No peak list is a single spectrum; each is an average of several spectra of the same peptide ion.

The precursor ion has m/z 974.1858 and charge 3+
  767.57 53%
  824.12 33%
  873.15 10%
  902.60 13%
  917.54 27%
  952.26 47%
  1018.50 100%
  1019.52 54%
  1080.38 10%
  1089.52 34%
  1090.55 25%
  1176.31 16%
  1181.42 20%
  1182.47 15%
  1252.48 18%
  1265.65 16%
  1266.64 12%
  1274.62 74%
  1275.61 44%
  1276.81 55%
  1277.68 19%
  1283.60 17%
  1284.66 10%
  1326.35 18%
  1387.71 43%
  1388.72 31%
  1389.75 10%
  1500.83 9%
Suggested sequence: VAVVGGSHGGFLTTHLIGQAPDTFVAAAAR
Confidence in the match: probable
PTMs: none
Chemical formula: C131H206N38O38
Calculated monoisotopic mass: 2919.5355 Da
Bond coverage: 10 of 29
Order taken from the database: V1-A2, G5-S7, H8-T14, G18-Q19, P21-R30
Assigned peaks:
  767.57 53% [b16^2]
  824.12 33% [b17^2]
  873.15 10% [none]
  902.60 13% [none]
  917.54 27% [y28^3]
  952.26 47% [b20^2]
  1018.50 100% [y10]
  1019.52 54% [y10 iso1]
  1080.38 10% [none]
  1089.52 34% [y11]
  1090.55 25% [y11 iso1]
  1176.31 16% [y23^2]
  1181.42 20% [none]
  1182.47 15% [none]
  1252.48 18% [none]
  1265.65 16% [b14-H2O]
  1266.64 12% [b14-H2O iso1]
  1274.62 74% [y13]
  1275.61 44% [y13 iso1]
  1276.81 55% [y26^2]
  1277.68 19% [none]
  1283.60 17% [b14]
  1284.66 10% [b14 iso1]
  1326.35 18% [y27^2]
  1387.71 43% [y14]
  1388.72 31% [y14 iso1]
  1389.75 10% [none]
  1500.83 9% [y15]

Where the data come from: The specimen is from Zea mays. Fragmentation mode: HCD. The fragment scans are low resolution (about ±0.5 m/z).